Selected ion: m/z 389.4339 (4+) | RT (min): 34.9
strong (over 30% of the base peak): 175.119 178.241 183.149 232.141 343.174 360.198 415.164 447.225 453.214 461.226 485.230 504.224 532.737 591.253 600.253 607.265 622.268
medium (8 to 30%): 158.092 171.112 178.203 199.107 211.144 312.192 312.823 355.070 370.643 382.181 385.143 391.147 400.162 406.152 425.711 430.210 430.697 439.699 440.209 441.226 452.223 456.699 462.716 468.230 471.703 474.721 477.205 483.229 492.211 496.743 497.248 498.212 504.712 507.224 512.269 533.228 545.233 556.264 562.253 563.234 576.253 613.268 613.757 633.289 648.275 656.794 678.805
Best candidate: not identified
Observed mass: 1553.706 Da

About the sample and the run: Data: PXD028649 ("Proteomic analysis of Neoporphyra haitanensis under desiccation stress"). Derived from Pyropia haitanensis. The sample: material: thalli; treatment: hydrated (control). The peptides result from digestion with trypsin. For these measurements the instrument was Orbitrap Fusion Lumos and fragmentation was done by HCD.